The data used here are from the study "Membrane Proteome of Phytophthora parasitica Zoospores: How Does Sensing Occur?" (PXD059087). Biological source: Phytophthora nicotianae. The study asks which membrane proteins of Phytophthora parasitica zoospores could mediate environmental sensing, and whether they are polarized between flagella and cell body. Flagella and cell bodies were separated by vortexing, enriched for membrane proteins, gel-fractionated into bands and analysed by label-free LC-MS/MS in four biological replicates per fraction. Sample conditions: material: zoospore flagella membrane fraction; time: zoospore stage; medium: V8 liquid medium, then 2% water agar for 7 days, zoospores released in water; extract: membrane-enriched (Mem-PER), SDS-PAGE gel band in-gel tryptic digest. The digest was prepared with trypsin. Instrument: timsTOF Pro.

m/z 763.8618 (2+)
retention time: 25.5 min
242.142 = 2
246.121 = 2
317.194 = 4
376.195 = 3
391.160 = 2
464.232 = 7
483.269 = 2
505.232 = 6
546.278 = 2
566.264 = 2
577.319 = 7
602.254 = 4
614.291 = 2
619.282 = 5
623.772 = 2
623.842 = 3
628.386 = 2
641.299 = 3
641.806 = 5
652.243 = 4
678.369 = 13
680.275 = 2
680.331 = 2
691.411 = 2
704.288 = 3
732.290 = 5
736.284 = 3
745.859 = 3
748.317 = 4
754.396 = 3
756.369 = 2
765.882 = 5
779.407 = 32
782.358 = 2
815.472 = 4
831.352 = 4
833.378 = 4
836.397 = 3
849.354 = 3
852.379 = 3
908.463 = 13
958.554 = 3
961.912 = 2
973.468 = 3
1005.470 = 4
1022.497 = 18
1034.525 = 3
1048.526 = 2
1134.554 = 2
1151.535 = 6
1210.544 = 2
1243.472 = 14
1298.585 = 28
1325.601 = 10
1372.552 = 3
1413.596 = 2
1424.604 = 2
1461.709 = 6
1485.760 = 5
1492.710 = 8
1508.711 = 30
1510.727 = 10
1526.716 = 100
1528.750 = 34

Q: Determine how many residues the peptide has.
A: 13 residues.

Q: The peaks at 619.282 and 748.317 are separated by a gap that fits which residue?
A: Peak-to-peak difference 129.035; matches glutamate (E), residue mass 129.043.

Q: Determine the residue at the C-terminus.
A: Residue: arginine (R).

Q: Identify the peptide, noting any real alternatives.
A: IDFENETTLM[Oxidation]AAR
Confidence: 99%

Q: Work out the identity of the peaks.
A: 1526.716 p, 779.407 y7, 1298.585 y11, 1022.497 y9, 908.463 y8, 678.369 y6, 577.319 y5, 464.232 y4, 505.232 b4, 1151.535 y10, 619.282 b5, 641.806 y11-NH3 2+ isotope, 1005.470 y9-NH3, 748.317 b6, 831.352 b7-H2O, 317.194 y3, 602.254 b5-NH3, 641.299 y11-NH3 2+, 849.354 b7, 1210.544 b10, 391.160 int. FEN